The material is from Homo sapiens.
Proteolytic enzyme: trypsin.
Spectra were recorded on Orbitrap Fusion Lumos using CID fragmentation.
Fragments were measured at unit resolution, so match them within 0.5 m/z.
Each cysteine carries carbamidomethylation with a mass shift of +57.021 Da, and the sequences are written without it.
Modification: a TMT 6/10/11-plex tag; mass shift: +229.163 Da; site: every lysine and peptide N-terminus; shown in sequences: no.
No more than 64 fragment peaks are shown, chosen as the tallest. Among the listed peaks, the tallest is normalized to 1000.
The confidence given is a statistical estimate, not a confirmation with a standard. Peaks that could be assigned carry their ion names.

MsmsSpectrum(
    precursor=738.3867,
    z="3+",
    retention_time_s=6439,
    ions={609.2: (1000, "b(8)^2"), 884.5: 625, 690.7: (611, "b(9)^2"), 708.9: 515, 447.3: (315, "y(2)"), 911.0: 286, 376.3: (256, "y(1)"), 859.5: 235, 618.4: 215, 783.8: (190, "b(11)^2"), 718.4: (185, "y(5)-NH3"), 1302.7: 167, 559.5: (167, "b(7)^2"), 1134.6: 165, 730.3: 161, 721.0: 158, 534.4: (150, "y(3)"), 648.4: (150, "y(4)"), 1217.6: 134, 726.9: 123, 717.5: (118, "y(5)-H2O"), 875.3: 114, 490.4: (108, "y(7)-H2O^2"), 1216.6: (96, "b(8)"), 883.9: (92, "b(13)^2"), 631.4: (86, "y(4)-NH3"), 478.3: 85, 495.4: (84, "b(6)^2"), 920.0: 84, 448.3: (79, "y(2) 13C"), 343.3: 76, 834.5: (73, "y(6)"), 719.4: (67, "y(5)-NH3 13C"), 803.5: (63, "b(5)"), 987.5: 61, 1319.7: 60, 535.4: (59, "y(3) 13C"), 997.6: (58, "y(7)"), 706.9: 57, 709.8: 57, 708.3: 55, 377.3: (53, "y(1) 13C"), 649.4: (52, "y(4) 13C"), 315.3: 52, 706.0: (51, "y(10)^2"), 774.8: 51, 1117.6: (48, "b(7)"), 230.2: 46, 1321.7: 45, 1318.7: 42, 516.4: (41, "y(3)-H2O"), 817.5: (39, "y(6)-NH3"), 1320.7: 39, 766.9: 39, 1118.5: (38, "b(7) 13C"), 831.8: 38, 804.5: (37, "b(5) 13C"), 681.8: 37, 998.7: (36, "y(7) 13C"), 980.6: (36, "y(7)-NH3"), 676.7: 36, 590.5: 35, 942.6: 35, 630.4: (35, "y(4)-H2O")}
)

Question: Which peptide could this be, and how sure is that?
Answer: SPQTCWQVYVSNSAK
P(correct): 99%